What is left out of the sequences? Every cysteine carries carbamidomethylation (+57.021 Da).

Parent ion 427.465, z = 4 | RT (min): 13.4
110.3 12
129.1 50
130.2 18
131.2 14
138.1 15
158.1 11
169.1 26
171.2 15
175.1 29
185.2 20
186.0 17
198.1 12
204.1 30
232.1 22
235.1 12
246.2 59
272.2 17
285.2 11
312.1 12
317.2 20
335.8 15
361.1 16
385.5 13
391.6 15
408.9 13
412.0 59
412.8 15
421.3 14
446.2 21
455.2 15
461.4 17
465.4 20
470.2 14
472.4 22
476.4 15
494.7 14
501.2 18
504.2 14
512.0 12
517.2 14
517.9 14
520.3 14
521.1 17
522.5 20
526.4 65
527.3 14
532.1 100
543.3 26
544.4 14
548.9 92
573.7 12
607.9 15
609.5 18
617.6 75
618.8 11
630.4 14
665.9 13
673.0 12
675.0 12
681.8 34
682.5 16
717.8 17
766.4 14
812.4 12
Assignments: y1 +R 175.1 | y2 +A 246.2 | y4 +AE 446.2 | y5 +P 543.3 | y8 +PAT 812.4 | y10^2+ +AR 520.3 | y11^2+ +G 548.9 | y12^2+ +H 617.6 | y12^3+ 412.0 | y13^2+ +E 681.8 | a3 317.2 | b10^2+ or y15^3+ 532.1
Suggested sequence: ICAEHGARPATPAEAR
Conf.: near certain
Also possible: none found
Chemical formula: C70H115N25O23S
Cleavages seen: 9 of 15
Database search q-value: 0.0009
Order taken from the database: I1-A3, A7-R8, P9-T11, A13-E14

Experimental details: The biological material was derived from Methylorubrum extorquens PA1. Sample details: strain: PA1; material: bacterial cells. Enzyme used for proteolysis: trypsin. Data were collected with HCD fragmentation on Orbitrap Fusion. The fragment scans are low resolution (about ±0.5 m/z).